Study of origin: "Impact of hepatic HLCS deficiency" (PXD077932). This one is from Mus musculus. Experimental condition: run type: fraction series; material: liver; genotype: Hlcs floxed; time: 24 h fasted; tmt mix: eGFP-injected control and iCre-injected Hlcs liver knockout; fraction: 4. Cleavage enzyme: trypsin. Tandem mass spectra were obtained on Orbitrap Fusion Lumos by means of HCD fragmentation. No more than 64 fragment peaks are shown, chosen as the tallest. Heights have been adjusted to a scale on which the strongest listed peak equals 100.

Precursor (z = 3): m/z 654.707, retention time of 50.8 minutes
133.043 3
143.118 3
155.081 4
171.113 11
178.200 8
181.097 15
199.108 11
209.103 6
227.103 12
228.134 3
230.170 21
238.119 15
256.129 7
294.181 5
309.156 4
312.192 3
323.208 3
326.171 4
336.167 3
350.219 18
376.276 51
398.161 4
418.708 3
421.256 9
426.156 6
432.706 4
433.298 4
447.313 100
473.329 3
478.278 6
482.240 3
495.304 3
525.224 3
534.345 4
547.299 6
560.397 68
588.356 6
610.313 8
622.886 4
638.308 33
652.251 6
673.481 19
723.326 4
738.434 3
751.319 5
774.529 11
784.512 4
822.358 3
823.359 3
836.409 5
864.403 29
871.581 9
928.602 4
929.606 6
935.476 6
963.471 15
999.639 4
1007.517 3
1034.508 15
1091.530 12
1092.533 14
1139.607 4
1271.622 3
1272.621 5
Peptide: IVHAGC(cam)PEVAGPTLLAK(tmt) (prob. 0.99)
Modified residues: carbamidomethylation on C6 and a TMT 6/10/11-plex tag on K17 | Backbone bonds with an ion: 13 of 16 | Residues the ladder does not order: I1-H3, P7-E8
Fragment matches: y1+ +K(tmt) 376.276 | y2+ +A 447.313 | y3+ +L 560.397 | y4+ +L 673.481 | y5+ +T 774.529 | y6+ +P 871.581 | y7+ +G 928.602 | y8+ +A 999.639 | b3+ +IVH 350.219 | b4+ +A 421.256 | b5+ +G 478.278 | b6+ +C(cam) 638.308 | b8+ +PE 864.403 | b8++ 432.706 | b9+ +V 963.471 | b9++ 482.240 | b10+ +A 1034.508 | b11+ +G 1091.530 | b13-H2O+ 1271.622 | a6+ 610.313 | a8+ 836.409 | a9+ 935.476 | internal VA-CO 143.118 | internal GP 155.081 | internal VA 171.113 | internal PT-H2O 181.097 | internal PT 199.108 | internal HA 209.103 | internal PE 227.103 | internal VAG 228.134 | internal GPT-H2O 238.119 | internal GPT 256.129 | internal PTL-H2O 294.181 | internal PTL 312.192 | internal PEV 326.171 | internal HAGC(cam) 426.156 | Imm-C(cam) 133.043 | intact tag 230.170 | b11+ iso1 1092.533 | b13-H2O+ iso1 1272.621